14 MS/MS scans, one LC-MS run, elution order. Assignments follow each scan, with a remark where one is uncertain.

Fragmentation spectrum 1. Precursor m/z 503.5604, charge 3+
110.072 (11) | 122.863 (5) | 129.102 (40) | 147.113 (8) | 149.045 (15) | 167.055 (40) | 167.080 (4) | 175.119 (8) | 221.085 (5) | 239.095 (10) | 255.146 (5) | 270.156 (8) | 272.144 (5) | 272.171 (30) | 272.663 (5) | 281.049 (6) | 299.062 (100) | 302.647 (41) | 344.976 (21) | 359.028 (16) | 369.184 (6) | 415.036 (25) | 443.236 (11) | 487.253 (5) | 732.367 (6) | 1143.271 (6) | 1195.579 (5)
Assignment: no confident match

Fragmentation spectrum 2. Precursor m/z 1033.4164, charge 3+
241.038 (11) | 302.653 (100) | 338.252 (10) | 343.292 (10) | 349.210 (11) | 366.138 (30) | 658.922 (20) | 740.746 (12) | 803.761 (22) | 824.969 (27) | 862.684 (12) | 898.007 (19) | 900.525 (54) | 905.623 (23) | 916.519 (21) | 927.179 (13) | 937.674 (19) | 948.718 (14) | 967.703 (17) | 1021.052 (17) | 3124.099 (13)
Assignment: unknown

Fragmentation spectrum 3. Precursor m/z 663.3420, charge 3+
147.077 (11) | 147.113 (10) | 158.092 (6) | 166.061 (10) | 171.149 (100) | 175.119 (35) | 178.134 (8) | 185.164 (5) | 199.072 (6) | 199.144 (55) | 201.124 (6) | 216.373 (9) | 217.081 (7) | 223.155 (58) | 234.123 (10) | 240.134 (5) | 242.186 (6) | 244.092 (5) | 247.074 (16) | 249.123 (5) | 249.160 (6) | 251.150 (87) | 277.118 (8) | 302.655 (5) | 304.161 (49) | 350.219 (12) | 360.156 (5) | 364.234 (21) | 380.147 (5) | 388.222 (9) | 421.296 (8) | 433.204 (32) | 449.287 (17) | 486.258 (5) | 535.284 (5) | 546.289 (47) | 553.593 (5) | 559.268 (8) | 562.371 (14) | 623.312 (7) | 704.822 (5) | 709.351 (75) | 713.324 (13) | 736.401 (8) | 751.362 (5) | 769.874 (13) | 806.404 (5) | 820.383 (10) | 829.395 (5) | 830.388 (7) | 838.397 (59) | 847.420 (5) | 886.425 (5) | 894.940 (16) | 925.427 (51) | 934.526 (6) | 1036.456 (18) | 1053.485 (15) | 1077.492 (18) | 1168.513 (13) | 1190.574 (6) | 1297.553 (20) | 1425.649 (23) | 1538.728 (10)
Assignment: no peptide assigned

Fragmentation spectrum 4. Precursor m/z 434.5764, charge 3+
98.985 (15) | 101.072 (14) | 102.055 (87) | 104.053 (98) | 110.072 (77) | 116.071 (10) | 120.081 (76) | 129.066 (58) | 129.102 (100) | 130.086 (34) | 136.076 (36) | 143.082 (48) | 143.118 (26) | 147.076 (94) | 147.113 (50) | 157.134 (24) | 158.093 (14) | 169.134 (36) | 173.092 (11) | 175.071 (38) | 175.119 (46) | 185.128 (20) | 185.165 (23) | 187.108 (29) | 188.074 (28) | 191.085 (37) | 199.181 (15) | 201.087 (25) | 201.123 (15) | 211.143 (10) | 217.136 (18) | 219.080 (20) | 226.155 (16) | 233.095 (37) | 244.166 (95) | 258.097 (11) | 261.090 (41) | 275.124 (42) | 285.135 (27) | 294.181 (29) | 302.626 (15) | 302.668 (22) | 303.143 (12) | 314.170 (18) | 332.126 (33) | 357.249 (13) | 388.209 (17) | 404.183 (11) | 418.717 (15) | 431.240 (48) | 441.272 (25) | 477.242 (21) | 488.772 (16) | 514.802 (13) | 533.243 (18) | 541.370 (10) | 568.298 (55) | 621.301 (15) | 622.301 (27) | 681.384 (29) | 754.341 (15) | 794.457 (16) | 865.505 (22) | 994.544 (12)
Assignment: MKGTDVEAIIPK
Certainty: 0.90
Other contenders: nothing close
Peak labels:
102.055,E immonium
104.053,M immonium
129.102,y1-H2O
130.086,y1-NH3
147.113,y1
226.155,y2-H2O
244.166,y2
357.249,y3
533.243,b5
541.370,y5

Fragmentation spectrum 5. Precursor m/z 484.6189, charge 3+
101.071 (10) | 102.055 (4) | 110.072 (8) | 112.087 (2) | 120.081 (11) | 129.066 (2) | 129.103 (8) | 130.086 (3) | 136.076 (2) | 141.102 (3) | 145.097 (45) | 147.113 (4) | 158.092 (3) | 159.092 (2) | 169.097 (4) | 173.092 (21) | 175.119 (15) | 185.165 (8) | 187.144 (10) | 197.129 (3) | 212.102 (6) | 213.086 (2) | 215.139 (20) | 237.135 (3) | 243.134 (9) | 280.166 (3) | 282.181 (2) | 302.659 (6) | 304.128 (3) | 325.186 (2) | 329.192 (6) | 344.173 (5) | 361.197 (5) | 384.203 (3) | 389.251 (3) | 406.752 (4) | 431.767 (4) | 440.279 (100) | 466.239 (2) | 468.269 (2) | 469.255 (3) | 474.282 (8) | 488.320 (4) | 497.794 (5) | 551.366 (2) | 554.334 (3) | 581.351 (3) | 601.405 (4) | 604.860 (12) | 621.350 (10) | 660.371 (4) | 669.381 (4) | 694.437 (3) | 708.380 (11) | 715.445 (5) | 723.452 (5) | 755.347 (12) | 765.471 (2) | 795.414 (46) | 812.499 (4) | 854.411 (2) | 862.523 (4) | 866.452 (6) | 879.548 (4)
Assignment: ALVEWAAPVAIRR
Certainty: 0.40
Other contenders: something unlisted (0.60)
Peak labels:
102.055,E immonium
112.087,R-NH3 immonium
158.092,y1-NH3
159.092,W immonium
175.119,y1
694.437,y6-NH3
765.471,y7-NH3

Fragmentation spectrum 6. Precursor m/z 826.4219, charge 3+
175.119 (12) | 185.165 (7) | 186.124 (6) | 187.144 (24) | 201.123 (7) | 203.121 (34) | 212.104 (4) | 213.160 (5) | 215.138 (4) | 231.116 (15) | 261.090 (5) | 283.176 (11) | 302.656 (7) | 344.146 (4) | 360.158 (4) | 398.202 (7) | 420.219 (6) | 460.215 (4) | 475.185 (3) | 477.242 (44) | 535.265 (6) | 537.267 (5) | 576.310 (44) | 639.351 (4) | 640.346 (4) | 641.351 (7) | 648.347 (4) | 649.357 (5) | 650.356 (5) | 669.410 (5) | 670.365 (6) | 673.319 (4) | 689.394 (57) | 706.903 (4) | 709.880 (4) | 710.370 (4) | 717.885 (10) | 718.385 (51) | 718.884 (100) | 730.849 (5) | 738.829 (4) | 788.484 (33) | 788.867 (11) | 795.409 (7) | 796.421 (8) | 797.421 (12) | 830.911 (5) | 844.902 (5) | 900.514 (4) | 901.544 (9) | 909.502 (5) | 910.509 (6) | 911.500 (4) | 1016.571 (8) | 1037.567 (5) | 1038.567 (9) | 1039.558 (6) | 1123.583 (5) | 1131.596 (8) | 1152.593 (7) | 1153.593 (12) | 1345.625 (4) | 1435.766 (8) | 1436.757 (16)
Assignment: none found

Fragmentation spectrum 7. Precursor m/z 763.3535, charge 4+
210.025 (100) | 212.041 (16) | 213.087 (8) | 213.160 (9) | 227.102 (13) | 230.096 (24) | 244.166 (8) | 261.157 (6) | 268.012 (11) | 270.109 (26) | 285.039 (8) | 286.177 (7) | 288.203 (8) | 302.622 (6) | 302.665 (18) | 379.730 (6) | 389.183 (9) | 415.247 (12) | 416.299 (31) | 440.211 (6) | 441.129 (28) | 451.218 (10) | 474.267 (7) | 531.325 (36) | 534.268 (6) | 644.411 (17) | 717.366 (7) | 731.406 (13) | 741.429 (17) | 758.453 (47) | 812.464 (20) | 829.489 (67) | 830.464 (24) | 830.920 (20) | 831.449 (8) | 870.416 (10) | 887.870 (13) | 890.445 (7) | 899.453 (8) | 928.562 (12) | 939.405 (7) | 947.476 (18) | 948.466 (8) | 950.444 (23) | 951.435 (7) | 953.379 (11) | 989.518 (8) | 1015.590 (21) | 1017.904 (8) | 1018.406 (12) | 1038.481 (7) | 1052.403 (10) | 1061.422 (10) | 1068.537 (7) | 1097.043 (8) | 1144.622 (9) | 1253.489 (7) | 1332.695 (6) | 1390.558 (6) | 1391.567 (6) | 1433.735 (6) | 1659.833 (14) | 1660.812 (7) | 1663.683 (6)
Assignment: no peptide assigned

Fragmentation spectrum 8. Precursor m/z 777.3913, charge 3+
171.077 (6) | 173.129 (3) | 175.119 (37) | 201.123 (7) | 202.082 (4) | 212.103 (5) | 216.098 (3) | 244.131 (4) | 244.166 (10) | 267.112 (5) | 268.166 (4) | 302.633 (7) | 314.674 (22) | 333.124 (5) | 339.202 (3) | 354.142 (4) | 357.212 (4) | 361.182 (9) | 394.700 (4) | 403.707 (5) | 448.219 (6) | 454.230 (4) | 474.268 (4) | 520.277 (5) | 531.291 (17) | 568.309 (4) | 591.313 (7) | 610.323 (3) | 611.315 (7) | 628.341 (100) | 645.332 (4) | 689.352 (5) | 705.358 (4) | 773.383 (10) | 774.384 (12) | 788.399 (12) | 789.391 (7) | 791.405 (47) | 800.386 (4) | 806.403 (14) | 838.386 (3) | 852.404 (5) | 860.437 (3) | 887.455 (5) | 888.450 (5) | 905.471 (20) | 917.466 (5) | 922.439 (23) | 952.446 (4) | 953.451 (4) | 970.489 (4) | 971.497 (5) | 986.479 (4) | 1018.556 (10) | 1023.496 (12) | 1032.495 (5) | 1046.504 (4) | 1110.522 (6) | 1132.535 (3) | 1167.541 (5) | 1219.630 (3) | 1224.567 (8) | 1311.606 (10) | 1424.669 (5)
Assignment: no confident match

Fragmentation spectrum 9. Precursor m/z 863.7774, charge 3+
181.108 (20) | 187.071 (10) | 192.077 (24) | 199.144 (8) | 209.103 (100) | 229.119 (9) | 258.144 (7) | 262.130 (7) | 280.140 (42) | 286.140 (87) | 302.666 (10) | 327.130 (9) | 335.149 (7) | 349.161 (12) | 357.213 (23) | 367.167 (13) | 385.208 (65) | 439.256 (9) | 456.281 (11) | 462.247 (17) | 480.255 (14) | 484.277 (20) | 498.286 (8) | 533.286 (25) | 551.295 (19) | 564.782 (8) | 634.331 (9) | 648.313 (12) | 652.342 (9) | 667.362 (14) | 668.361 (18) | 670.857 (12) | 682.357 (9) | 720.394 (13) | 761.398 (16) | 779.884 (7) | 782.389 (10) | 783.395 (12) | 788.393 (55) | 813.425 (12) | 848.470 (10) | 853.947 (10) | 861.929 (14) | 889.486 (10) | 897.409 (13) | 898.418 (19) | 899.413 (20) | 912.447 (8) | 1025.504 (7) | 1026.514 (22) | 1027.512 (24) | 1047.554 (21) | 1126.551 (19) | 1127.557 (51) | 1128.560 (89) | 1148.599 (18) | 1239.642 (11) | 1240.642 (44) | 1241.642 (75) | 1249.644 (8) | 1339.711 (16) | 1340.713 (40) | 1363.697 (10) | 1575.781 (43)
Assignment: unassigned

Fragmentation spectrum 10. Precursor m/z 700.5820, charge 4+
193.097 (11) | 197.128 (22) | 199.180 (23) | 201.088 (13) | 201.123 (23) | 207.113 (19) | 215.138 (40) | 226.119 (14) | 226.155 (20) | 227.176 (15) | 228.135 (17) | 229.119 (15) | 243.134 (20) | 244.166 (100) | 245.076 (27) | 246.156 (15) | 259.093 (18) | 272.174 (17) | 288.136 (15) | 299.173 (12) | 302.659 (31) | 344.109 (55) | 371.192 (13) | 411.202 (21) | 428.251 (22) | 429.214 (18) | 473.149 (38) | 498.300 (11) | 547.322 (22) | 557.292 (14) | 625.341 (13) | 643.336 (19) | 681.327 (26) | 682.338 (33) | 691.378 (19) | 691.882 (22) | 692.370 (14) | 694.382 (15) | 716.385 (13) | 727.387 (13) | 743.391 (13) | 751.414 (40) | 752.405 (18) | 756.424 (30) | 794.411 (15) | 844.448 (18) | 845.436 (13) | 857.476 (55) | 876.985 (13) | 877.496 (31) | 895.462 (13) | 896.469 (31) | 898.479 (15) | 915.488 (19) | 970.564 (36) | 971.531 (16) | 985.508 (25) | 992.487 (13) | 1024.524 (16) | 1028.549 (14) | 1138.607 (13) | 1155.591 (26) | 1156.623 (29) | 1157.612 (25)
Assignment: VGWSTALAC[Carbamidomethyl]HDIGTDTESFGFGGTGKK
Certainty: 0.60
Other contenders: something unlisted (0.40)
Peak labels:
547.322,y6
694.382,y7
751.414,y8
898.479,y9
985.508,y10

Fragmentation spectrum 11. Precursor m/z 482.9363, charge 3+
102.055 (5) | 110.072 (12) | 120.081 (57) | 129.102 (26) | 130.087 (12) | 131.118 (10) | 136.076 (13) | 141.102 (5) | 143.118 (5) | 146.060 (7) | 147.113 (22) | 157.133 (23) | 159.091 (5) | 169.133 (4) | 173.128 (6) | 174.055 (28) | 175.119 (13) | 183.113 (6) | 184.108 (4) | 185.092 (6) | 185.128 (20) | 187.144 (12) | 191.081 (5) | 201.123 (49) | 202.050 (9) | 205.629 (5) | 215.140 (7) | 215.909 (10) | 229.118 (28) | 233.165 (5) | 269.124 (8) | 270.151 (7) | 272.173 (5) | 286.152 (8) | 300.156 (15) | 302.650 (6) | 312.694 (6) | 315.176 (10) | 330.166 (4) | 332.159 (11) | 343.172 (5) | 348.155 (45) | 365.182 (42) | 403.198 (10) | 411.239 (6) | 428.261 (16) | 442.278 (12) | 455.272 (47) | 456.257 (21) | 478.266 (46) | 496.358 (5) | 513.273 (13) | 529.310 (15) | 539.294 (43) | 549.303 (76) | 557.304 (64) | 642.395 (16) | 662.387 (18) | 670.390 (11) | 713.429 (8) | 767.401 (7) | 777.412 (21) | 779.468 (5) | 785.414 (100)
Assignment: unidentified

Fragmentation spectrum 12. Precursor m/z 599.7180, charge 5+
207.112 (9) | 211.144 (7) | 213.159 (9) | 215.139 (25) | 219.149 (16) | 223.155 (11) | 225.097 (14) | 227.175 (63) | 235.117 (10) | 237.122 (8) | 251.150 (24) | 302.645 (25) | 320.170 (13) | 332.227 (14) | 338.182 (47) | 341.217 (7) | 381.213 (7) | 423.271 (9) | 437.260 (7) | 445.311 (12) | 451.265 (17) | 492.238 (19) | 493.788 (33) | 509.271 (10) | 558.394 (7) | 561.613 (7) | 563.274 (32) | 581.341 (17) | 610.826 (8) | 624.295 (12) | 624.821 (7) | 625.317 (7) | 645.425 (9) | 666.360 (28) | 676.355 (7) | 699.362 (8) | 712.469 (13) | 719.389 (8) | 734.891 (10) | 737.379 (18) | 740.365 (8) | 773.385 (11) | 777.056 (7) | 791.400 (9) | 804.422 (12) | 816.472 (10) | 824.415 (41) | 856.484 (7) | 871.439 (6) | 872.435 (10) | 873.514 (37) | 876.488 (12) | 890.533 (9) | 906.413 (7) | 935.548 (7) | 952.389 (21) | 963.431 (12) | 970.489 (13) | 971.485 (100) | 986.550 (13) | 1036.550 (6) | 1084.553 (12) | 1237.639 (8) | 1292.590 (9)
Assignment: not identified
Several fragments fit a peptide of similar m/z: LLFSLDQYAK (2+, m/z 599.33): b2 227.175, y3 381.213, y4 509.271, y5 624.295, y6 737.379, y7 824.415, y8 971.485

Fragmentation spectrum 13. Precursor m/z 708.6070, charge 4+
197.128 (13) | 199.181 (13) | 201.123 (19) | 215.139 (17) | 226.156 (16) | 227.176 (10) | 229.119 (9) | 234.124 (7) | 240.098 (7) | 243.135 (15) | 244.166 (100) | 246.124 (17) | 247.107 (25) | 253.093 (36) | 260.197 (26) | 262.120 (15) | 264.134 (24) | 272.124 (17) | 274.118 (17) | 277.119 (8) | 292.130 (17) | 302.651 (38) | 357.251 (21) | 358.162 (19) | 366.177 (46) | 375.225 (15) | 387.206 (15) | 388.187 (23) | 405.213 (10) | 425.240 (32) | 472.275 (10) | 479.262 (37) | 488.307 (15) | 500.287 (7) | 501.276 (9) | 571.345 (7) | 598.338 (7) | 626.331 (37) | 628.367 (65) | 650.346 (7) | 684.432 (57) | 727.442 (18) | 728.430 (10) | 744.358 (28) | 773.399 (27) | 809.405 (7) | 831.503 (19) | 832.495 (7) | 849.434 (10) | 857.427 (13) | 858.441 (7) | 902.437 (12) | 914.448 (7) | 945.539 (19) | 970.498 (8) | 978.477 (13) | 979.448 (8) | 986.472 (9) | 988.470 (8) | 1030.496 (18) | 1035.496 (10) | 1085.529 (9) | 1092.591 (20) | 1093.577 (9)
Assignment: no confident match

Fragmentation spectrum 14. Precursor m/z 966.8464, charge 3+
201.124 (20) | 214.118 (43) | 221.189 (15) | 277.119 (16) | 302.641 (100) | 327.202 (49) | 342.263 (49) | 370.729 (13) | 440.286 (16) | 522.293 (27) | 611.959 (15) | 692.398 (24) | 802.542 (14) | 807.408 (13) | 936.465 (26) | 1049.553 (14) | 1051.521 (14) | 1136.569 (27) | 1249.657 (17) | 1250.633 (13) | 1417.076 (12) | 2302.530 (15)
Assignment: unknown

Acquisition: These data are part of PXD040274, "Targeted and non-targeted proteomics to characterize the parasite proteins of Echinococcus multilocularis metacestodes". Sample from Echinococcus multilocularis. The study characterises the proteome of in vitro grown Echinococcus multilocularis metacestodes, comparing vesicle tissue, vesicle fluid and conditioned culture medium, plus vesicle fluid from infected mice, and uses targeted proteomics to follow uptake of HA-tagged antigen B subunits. The sample: material: metacestode vesicle tissue; method: nanoLC C18, Q Exactive, data-dependent label-free. The digestion used trypsin. Frag. method: HCD.